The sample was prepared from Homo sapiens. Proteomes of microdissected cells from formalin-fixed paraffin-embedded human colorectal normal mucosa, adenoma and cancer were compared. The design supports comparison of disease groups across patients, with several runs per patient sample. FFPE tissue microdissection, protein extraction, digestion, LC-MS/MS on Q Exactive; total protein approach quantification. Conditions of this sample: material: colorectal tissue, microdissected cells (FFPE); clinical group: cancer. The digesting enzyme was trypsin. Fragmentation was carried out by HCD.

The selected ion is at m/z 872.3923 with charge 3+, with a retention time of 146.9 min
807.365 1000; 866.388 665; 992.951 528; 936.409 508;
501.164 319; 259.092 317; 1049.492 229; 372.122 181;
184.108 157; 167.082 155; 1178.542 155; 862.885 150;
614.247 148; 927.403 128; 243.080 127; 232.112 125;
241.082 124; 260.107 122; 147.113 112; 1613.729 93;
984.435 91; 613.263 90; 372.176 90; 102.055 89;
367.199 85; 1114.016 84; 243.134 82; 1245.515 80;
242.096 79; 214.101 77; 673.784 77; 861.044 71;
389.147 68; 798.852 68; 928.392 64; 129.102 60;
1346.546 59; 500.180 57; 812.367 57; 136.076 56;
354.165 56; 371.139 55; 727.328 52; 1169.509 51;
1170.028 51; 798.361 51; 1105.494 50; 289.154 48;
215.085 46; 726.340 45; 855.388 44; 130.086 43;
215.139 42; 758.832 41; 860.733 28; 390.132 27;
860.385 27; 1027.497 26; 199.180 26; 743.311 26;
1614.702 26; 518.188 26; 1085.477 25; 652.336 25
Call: QMEELIEEPGLTC(+57.02)C(+57.02)IC(+57.02)REGYK
Est. probability: 0.99
PTMs: carbamidomethylation on C13, carbamidomethylation on C14 and carbamidomethylation on C16
Elemental formula: C108H175N29O38S4
Calculated monoisotopic mass: 2614.1536 Da
Precursor mass error: +0.6 ppm
Intensity explained: 90%
Bond coverage: 14 of 20
Protein match: E3 ubiquitin-protein ligase UBR4 (UBR4, Q5T4S7)
Precursor neutral mass: 2614.155 Da
Residues whose order the peaks leave open: Q1-M2, G10-L11, C14-I15, R17-E18, G19-Y20
Fragment ions: 102.055 imm(E) | 129.102 y1-H2O | 130.086 y1-NH3 | 136.076 imm(Y) | 147.113 y1 | 215.139 internal LT | 232.112 a2 | 241.082 internal EE-H2O | 242.096 b2-H2O | 243.080 b2-NH3 | 243.134 internal EL | 259.092 internal EE | 260.107 b2 | 354.165 internal EEL-H2O | 367.199 y3 | 371.139 b3-H2O | 372.122 b3-NH3 | 372.176 internal EEL | 389.147 b3 | 390.132 internal MEE | 500.180 b4-H2O | 501.164 b4-NH3 | 518.188 b4 | 613.263 b5-H2O | 614.247 b5-NH3 | 652.336 y5 | 673.784 y10^2+ | 726.340 b6-H2O | 727.328 b6-NH3 | 758.832 y12^2+ | 798.361 y13-H2O^2+ | 798.852 y13-NH3^2+ | 807.365 y13^2+ | 812.367 y6 | 855.388 b7-H2O | 862.885 y14-H2O^2+ | 866.388 precursor-H2O^3+ | 927.403 y15-H2O^2+ | 936.409 y15^2+ | 984.435 b8-H2O | 992.951 y16^2+ | 1049.492 y17^2+ | 1085.477 y8 | 1105.494 y18-NH3^2+ | 1114.016 y18^2+ | 1169.509 y19-H2O^2+ | 1170.028 y19-NH3^2+ | 1178.542 y19^2+ | 1245.515 y9 | 1346.546 y10 | 1613.729 y13